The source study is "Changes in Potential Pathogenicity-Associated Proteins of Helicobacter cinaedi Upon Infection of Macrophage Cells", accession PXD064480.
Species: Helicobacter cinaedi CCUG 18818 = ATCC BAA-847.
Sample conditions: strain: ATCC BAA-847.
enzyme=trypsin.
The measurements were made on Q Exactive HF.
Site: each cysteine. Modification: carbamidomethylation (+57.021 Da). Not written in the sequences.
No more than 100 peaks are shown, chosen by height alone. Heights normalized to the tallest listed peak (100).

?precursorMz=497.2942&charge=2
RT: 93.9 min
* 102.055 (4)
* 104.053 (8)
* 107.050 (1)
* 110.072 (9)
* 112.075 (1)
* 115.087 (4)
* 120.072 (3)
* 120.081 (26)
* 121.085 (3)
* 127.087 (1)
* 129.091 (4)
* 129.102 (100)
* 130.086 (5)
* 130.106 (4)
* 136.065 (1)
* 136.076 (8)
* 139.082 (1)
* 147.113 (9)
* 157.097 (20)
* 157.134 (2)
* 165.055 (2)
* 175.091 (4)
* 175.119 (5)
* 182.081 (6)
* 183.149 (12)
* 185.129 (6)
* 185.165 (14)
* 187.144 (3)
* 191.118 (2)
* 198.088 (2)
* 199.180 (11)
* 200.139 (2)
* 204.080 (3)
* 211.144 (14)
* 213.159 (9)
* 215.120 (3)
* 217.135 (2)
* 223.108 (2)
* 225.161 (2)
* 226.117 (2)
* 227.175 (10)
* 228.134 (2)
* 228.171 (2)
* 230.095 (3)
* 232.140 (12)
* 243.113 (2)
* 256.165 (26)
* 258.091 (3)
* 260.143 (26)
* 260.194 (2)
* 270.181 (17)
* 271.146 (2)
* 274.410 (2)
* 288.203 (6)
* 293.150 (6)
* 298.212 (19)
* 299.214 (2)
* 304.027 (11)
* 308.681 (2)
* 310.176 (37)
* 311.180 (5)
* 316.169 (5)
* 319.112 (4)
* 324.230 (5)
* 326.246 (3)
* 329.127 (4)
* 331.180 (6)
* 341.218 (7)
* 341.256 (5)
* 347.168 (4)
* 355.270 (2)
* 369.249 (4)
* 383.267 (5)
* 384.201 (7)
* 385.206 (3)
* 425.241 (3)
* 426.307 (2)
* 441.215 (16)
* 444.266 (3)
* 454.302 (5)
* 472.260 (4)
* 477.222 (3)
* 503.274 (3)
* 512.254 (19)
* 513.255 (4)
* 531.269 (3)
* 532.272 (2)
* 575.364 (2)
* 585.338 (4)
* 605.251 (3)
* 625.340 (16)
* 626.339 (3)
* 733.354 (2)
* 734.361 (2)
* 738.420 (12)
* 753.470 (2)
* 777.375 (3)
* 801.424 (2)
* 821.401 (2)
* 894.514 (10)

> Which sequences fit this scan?
VGVLIAMKY (prob. 99%)

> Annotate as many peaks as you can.
- imm. M, 104.053
- a2, 129.102
- a2 13C, 130.106
- imm. Y, 136.076
- b2, 157.097
- int IA-CO, 157.134
- y1, 182.081
- int IA, 185.129
- int VL-CO, 185.165
- int LI-CO, 199.180
- int VL, 213.159
- int LI, 227.175
- a3, 228.171
- b3, 256.165
- int MK, 260.143
- int GVL, 270.181
- y2-NH3, 293.150
- int LIA, 298.212
- int LIA 13C, 299.214
- y2, 310.176
- y2 13C, 311.180
- int IAM, 316.169
- int VLI, 326.246
- int AMK, 331.180
- a4, 341.256
- b4, 369.249
- int GVLI, 383.267
- y3, 441.215
- int IAMK, 444.266
- y4, 512.254
- y4 13C, 513.255
- y5, 625.340
- y5 13C, 626.339
- y6, 738.420
- y8, 894.514

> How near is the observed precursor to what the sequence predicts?
Expected m/z 497.2937; deviation +1.0 ppm.

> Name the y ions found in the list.
y1, y2, y3, y4, y5, y6 and y8.